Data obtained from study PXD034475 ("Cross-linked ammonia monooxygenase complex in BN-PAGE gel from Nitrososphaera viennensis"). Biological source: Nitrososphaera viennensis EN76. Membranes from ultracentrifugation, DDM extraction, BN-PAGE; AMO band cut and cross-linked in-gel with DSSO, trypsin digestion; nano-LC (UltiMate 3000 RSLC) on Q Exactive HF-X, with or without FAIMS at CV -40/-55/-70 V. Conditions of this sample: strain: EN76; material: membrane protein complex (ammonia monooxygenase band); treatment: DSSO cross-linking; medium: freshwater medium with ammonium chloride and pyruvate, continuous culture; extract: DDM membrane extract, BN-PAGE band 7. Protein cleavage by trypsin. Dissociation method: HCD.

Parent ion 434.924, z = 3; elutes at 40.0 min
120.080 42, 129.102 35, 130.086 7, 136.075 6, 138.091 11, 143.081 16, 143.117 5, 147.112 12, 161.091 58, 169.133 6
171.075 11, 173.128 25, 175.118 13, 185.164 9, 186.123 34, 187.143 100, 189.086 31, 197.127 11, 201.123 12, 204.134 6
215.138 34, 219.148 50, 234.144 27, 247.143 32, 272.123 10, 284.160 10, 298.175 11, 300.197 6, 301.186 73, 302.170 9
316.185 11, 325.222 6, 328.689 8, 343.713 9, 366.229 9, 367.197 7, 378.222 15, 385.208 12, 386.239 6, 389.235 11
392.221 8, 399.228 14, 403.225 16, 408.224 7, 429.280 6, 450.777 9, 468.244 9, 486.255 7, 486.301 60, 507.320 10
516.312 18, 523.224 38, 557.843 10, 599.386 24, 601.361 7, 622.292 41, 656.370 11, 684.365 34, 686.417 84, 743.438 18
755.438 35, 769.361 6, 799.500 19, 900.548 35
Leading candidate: TSTITISIGKPGK - 0.99
PTMs: none
Molecular formula: C57H103N15O19
Calculated mass: 1301.7555 Da
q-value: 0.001
Protein: Uncharacterized protein (NVIE_016740, A0A060HS03)
Protein positions: 584-596
Cleavage: one end was not made by the enzyme
Order taken from the database: none
Assigned peaks: 147.112 [y1], 204.134 [y2], 301.186 [y3], 429.280 [y4], 486.301 [y5], 599.386 [y6], 300.197 [y6++], 686.417 [y7], 343.713 [y7++], 799.500 [y8], 900.548 [y9], 450.777 [y9++], 507.320 [y10++], 557.843 [y11++], 601.361 [y12++], 189.086 [b2], 129.102 [y1-H2O], 130.086 [y1-NH3], 186.123 [y2-H2O], 284.160 [y3-NH3], 171.075 [b2-H2O], 272.123 [b3-H2O], 385.208 [b4-H2O], 486.255 [b5-H2O], 161.091 [a2], 298.175 [int TIT-H2O], 302.170 [int STI], 316.185 [int TIT], 386.239 [int SIGK]